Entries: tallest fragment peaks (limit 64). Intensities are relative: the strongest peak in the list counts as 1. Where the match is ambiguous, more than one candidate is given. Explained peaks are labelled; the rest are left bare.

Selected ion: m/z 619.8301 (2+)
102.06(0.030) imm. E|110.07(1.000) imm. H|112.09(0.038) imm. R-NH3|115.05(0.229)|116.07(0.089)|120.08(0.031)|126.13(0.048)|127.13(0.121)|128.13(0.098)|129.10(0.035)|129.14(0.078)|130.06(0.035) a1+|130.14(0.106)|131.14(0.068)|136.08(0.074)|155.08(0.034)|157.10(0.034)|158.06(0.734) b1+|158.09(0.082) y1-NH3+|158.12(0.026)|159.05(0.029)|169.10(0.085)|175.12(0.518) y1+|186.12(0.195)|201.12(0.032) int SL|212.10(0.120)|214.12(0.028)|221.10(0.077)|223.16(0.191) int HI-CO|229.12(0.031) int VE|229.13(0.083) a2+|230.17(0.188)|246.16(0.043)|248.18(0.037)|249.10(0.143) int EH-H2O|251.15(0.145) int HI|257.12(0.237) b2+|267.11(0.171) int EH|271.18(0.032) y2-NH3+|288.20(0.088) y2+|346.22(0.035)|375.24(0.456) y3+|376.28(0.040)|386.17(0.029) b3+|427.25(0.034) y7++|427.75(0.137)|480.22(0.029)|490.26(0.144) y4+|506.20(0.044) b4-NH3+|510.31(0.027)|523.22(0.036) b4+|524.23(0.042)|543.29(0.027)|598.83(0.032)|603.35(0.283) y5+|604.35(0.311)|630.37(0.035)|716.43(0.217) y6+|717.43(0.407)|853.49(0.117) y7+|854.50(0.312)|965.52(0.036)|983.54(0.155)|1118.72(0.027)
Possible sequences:
  (+43.01)-NVEHIIDSLR (near certain, 99%)
Mods: carbamylation on the N-terminus; Mass error: +3.3 ppm; Cleavages seen: 9 of 9; Protein match: NAD kinase 2, mitochondrial (NADK2, Q4G0N4); Organism: Homo sapiens; Measured neutral mass: 1237.646 Da; Stretches of unproven order: none

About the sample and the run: The material is from Homo sapiens. The sample: strain: U1810; material: lung cancer cell line cells; time: 32 h after transfection; method: TMT-10plex, HiRIEF, Q Exactive. Protease used: trypsin. MS/MS fragmentation: HCD.